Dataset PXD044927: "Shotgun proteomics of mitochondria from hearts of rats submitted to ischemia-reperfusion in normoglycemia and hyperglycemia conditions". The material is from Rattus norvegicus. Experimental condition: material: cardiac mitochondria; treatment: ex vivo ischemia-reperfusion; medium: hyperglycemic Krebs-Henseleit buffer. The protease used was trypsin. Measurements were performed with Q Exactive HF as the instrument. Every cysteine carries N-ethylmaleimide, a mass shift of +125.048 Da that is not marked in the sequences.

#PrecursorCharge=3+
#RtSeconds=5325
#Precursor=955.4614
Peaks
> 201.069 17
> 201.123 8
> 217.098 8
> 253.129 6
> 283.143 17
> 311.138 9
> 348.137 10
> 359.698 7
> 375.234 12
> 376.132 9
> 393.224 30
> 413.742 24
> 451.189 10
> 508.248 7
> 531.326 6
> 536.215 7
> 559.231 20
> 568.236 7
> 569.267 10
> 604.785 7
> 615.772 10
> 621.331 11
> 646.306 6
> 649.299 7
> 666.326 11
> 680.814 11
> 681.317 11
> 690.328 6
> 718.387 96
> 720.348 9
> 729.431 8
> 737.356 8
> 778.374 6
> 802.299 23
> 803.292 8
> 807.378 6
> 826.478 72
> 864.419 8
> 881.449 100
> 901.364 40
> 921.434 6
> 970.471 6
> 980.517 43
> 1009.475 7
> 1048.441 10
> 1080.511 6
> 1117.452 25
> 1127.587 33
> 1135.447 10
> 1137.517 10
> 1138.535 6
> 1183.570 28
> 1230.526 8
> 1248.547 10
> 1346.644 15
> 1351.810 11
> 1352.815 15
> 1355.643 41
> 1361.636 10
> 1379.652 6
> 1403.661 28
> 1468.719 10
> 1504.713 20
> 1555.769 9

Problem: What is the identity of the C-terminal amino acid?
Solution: R, that is, arginine.

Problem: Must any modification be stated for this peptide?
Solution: No reportable modification.

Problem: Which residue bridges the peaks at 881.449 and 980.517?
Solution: A gap of 99.068 fits valine (V), residue mass 99.068.

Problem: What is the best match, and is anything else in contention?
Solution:
#1 YFAGNLASGGAAGATSLCFVYPLDFAR: 99%

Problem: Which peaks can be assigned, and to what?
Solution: int. SL at 201.123, a2 at 283.143, b2 at 311.138, int. CF-CO at 348.137, y6++ at 359.698, int. CF at 376.132, y3 at 393.224, y4 at 508.248, b5-NH3 at 536.215, y5 at 621.331, b6-NH3 at 649.299, b6 at 666.326, y6 at 718.387, b7-NH3 at 720.348, b7 at 737.356, y12++ at 778.374, b8-NH3 at 807.378, y14++ at 864.419, y7 at 881.449, y8 at 980.517, b11 at 1009.475, b12 at 1080.511, y9 at 1127.587, b13 at 1137.517, y10 at 1355.643, y11 at 1468.719, y12 at 1555.769

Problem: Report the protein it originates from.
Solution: ADP/ATP translocase 1 (Slc25a4, Q05962), residues 112 to 138; it is shared, with other genes numbering 1.

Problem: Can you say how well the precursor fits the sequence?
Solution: Theory gives m/z 955.4619; the error is then -0.6 ppm.

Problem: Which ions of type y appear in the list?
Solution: y3, y4, y5, y6, y7, y8, y9, y10, y11, y12 and y14.